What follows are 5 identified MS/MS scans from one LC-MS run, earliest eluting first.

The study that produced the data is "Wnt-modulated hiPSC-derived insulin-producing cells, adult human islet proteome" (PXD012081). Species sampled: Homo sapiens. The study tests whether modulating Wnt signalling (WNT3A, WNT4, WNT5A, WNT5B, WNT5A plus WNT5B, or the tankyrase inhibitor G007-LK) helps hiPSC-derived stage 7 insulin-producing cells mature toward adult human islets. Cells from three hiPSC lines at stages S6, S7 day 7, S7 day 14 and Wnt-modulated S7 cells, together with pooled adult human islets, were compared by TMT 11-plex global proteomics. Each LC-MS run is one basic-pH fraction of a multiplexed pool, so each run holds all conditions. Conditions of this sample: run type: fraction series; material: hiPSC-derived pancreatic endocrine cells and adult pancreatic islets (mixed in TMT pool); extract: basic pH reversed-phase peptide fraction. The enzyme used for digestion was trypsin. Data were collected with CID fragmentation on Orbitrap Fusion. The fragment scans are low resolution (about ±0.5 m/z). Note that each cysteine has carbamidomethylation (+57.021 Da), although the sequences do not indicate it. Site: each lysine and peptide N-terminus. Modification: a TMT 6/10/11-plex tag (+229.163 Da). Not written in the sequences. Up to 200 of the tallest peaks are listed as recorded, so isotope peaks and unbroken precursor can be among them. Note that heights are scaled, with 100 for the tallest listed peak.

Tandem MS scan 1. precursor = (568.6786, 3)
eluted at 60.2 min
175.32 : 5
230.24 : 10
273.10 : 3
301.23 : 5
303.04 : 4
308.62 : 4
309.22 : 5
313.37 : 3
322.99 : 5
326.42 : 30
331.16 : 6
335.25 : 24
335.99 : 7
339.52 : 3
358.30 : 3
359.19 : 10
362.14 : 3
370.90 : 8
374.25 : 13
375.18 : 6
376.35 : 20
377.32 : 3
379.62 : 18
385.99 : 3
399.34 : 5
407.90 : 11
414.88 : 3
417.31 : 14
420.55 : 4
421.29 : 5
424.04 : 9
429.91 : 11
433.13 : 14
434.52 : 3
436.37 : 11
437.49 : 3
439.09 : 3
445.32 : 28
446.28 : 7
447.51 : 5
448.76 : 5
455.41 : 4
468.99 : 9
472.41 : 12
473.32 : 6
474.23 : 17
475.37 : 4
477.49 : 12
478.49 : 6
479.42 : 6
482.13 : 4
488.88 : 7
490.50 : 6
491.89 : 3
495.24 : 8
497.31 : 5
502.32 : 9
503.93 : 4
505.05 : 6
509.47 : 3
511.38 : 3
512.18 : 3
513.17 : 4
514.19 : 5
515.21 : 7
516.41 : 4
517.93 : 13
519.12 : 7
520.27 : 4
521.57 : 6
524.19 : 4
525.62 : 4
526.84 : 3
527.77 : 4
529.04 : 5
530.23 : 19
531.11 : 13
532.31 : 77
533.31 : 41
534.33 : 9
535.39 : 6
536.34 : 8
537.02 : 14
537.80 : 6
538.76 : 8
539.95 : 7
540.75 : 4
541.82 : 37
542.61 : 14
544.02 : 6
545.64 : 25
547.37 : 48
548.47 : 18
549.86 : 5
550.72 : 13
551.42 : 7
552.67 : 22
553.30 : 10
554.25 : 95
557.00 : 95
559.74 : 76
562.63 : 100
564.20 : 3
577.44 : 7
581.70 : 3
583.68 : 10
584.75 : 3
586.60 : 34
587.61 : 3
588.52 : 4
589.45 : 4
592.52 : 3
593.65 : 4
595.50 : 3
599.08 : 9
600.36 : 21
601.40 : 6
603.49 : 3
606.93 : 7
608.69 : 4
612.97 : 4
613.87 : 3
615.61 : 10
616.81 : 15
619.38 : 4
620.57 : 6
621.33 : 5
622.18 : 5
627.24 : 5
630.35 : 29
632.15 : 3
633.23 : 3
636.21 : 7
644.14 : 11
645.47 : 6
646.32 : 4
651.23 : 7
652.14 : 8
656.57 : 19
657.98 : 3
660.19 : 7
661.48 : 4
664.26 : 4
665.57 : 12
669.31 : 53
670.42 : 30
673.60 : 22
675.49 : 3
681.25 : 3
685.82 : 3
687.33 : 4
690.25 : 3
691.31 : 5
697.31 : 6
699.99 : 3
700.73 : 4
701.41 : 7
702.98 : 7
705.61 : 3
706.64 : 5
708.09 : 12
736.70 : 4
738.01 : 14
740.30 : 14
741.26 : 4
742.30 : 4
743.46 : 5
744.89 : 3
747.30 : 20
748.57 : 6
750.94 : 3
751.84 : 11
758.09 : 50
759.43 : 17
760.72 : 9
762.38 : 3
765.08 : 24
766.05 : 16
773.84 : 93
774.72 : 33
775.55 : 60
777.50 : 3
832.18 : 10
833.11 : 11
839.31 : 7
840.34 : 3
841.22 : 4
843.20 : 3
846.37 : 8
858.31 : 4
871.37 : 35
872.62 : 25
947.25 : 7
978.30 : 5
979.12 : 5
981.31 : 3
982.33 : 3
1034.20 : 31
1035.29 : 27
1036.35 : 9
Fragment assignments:
ion	m/z
y2	532.31
y5++	429.91
y8++	616.81
y9++	673.60
b1	359.19
b2	472.41
b3	600.36
b4	747.30
b5	846.37
b5++	424.04
b6++	474.23
b8++	586.60
precursor-H2O+++	562.63
b3 M+1	601.40
Proposed sequence: ELQFVTPQKR (99%)
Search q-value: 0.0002

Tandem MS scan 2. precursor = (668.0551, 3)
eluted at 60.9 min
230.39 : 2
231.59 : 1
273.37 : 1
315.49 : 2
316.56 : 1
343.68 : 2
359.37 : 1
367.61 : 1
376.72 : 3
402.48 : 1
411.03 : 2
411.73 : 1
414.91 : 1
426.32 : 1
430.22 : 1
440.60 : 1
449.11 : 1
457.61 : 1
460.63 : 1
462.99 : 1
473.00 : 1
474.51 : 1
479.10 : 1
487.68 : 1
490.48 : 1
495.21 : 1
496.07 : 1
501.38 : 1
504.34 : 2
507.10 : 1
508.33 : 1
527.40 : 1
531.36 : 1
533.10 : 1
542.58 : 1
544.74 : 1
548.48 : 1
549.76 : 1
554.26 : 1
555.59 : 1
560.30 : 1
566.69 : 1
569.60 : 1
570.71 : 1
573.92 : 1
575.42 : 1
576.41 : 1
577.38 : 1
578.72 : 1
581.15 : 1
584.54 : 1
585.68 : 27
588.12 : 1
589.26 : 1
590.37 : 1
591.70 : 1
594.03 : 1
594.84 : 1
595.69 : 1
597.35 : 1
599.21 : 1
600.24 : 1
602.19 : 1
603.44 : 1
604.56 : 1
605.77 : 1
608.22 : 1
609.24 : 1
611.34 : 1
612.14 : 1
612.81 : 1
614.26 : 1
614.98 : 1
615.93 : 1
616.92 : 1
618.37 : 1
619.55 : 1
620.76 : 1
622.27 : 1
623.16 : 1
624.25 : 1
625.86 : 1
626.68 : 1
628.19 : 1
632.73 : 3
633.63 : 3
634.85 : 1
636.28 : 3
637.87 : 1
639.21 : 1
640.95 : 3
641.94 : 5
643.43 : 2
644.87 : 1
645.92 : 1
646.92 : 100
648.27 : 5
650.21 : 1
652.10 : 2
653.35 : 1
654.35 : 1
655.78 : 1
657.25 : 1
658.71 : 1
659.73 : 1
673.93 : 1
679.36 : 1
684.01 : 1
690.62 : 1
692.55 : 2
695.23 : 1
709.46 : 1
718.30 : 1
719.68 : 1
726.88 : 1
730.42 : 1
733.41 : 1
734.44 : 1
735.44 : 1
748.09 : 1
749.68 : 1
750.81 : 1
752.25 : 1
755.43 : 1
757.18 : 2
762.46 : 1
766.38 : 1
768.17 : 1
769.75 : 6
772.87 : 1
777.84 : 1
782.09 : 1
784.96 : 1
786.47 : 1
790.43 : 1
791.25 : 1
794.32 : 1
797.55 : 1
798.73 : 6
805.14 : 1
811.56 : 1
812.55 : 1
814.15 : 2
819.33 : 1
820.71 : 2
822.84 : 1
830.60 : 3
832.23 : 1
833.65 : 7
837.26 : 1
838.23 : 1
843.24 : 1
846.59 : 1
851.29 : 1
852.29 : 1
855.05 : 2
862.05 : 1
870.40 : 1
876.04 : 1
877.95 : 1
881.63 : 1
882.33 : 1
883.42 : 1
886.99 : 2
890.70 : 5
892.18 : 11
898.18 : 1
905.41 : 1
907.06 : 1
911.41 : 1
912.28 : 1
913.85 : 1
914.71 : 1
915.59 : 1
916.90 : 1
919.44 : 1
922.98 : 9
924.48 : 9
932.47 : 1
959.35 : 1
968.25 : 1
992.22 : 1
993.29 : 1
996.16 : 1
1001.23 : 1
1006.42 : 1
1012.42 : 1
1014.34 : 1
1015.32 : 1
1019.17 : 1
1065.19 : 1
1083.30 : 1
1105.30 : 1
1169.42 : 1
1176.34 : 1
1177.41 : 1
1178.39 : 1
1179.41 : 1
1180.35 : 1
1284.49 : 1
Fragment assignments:
ion	m/z
y1	376.72
y3	820.71
y6++	585.68
y8++	692.55
y10++	830.60
b5	833.65
Proposed sequence: IM(ox)EVDYSVSKK (99%)
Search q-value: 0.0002

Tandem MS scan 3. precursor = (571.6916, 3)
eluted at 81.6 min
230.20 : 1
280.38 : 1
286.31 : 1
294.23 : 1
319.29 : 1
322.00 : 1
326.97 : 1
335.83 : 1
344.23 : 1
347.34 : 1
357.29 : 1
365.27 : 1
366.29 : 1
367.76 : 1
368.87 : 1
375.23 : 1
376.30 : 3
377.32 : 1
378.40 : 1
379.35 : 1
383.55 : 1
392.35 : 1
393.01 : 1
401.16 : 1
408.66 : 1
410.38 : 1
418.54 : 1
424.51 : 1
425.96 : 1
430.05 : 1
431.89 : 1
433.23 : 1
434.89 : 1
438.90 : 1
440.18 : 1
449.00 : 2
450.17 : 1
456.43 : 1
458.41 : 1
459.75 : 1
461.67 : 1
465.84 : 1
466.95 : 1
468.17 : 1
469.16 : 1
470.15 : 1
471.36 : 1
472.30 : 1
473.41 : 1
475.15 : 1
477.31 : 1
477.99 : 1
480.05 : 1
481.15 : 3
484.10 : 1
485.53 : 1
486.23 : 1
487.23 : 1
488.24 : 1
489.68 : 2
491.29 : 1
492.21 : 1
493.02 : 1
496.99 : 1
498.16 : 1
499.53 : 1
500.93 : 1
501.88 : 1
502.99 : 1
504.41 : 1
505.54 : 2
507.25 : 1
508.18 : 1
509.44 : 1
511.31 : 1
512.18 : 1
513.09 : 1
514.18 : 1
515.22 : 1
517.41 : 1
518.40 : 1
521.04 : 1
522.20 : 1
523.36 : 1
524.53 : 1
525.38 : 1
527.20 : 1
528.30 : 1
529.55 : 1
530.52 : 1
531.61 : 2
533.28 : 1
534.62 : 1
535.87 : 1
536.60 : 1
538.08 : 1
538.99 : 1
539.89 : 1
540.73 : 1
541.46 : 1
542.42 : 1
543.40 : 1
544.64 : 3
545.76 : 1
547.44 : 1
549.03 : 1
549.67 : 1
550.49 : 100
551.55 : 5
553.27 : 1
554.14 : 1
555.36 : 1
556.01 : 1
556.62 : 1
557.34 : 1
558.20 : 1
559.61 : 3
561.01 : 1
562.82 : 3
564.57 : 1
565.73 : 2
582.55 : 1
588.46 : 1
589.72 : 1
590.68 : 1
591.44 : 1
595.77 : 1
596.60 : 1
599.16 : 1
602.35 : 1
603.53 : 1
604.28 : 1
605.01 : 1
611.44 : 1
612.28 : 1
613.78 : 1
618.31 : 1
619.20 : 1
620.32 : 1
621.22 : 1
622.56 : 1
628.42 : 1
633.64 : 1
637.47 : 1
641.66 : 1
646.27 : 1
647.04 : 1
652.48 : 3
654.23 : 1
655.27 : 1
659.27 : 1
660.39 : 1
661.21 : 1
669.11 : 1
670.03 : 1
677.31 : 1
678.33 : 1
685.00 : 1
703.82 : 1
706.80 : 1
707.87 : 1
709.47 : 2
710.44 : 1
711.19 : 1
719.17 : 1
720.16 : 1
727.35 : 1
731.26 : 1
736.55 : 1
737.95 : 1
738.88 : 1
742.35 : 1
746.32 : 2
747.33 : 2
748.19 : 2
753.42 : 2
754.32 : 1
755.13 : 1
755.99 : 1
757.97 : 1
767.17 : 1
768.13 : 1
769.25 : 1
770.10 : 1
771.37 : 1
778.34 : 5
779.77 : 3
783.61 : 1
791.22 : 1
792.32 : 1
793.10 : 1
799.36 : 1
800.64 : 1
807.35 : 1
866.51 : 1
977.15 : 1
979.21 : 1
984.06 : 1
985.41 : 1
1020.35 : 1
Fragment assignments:
ion	m/z
y1	376.30
y2	505.54
y3	652.48
b5++	531.61
a1	559.61
y1 M+1	377.32
Proposed sequence: KM(ox)ILTFEK (90%)
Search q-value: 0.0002

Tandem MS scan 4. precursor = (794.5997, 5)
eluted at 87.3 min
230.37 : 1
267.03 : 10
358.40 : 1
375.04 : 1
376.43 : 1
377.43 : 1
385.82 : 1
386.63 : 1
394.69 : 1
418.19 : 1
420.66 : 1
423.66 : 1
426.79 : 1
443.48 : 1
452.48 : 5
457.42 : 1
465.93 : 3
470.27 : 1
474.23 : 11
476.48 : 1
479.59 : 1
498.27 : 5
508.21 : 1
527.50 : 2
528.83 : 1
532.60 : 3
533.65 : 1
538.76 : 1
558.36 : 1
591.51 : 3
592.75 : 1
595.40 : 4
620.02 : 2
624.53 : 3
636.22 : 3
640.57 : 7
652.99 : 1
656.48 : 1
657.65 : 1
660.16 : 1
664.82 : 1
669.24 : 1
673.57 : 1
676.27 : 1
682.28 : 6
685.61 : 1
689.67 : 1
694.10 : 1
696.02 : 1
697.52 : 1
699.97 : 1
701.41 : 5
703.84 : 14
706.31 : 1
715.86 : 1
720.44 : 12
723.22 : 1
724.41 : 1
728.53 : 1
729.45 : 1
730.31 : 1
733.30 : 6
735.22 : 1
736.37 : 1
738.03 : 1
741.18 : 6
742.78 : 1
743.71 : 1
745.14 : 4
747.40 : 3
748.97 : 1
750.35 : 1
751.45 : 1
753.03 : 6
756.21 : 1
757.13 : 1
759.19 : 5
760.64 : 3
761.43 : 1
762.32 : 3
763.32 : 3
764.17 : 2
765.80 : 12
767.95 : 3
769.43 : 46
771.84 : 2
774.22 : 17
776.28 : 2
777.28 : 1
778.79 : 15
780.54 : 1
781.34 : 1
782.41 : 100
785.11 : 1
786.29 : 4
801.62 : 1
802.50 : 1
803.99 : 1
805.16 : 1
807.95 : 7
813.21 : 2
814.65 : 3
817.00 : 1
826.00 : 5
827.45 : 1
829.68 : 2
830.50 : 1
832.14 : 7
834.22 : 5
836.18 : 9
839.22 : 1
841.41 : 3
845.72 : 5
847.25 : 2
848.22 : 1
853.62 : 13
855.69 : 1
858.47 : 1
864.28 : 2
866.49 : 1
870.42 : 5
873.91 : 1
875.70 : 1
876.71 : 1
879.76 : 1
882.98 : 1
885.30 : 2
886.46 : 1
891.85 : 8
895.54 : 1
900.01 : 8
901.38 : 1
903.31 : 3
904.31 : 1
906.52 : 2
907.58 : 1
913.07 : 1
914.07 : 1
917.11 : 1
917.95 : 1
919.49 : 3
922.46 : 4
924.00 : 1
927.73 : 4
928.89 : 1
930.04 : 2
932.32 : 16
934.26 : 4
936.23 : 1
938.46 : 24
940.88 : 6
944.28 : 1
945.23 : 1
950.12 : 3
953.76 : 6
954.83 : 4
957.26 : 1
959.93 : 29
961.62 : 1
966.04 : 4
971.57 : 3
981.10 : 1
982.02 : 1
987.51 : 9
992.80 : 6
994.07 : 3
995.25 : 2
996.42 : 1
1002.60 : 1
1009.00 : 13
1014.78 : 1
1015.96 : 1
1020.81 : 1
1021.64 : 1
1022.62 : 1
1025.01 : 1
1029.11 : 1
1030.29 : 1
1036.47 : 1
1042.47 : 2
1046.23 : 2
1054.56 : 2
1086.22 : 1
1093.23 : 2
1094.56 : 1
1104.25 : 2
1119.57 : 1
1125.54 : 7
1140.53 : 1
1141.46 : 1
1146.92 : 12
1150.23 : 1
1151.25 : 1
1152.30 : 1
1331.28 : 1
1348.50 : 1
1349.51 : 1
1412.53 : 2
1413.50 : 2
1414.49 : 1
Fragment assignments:
ion	m/z
y2++	267.03
y6++	474.23
y14++	932.32
y16+++	774.22
y18+++	853.62
b4	720.44
b12++	826.00
b18+++	836.18
b26+++	1146.92
Proposed sequence: M(ox)VDENCVGFDHTVKPVSDM(ox)ELETPTDKR (99%)
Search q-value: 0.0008

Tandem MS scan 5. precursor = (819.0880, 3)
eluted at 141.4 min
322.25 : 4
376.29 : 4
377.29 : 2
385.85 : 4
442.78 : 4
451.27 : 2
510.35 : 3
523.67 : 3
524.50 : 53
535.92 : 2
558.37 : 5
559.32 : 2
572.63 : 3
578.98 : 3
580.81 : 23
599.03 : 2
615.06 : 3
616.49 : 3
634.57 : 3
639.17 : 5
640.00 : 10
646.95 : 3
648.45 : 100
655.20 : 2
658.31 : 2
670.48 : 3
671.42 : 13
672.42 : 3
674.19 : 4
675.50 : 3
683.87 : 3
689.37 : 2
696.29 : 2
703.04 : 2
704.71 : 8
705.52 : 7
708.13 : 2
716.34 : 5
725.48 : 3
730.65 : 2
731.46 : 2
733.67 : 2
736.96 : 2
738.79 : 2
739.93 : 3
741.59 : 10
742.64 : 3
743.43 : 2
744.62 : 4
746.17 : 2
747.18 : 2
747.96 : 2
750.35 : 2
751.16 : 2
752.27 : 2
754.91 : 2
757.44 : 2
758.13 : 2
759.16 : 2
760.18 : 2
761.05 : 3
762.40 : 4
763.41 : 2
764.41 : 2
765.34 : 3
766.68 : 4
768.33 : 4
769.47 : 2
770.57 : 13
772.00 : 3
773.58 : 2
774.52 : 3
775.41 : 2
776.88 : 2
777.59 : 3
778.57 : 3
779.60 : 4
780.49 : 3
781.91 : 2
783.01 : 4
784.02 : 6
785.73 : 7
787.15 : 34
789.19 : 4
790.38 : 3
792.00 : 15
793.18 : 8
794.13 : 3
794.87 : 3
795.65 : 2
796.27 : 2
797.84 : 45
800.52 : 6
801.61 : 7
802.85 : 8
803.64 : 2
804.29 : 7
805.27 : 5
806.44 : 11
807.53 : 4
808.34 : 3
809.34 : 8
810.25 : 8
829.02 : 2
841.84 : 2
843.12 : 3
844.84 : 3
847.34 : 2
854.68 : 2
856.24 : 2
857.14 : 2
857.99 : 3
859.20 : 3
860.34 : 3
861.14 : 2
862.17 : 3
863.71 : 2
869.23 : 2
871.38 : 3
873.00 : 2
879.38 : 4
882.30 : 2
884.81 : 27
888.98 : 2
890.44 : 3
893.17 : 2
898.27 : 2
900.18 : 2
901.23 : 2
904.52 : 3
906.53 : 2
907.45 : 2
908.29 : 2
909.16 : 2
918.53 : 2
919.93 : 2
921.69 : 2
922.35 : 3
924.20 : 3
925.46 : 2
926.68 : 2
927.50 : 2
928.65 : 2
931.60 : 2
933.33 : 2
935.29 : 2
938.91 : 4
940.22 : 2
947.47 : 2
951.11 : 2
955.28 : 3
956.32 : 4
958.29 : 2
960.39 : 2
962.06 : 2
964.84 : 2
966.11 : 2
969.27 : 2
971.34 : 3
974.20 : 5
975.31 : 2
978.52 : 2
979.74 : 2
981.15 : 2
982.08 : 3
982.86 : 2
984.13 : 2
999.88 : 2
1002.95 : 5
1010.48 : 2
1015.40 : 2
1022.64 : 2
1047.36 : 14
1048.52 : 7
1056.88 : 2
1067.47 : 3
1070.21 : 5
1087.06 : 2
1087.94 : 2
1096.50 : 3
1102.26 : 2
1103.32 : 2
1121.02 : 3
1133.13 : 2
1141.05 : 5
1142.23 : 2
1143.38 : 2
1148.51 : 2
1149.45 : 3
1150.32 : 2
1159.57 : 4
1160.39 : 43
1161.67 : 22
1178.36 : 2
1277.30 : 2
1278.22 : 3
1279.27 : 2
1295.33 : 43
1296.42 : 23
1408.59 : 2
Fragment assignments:
ion	m/z
y2	322.25
y3	451.27
y6	809.34
y7	956.32
y10	1295.33
y10++	648.45
b3	558.37
b4	671.42
b5	770.57
b7	1047.36
b7++	524.50
b8	1160.39
b8++	580.81
b11-H2O++	741.59
b6 or y14-NH3++	884.81
b3 M+1	559.32
b4 M+1	672.42
b7 M+1	1048.52
y10 M+1	1296.42
Proposed sequence: TNLIVNYLPQNM(ox)TQEEFR (99%)
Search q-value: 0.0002